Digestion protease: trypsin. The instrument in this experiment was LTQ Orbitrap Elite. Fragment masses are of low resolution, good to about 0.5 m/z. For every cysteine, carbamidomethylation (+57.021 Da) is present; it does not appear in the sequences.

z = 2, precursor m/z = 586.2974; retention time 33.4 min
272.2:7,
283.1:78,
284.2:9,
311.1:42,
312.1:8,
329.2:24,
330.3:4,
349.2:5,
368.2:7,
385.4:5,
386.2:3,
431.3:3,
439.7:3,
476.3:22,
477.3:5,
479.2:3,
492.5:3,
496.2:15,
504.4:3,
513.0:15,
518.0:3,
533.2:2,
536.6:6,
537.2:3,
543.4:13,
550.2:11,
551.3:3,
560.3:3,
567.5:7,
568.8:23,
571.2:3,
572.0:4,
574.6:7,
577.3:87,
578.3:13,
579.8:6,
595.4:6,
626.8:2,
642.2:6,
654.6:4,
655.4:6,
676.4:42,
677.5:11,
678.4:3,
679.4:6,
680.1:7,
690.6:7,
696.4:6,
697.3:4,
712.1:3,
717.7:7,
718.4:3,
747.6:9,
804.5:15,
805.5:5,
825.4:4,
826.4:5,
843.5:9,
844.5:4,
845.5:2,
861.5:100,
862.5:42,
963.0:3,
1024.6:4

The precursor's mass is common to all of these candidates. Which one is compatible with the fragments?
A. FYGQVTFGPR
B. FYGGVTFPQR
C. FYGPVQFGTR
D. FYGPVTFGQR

Choice A, FYGQVTFGPR.

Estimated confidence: 0.99
Peak assignments: 861.5 = y_8; 283.1 = a_2; 311.1 = b_2; 862.5 = y_8 13C; 676.4 = y_6; 329.2 = y_3; 476.3 = y_4; 804.5 = y_7; 496.2 = b_4; 513.0 = y_9++; 677.5 = y_6 13C; 843.5 = b_7 or y_8-H2O; 368.2 = b_3; 272.2 = y_2; 696.4 = b_6; 595.4 = b_5; 679.4 = b_6-NH3; 826.4 = b_7-NH3; 805.5 = y_7 13C; 477.3 = y_4 13C; 825.4 = b_7-H2O; 1024.6 = y_9; 697.3 = b_6 13C; 560.3 = y_5-NH3; 479.2 = b_4-NH3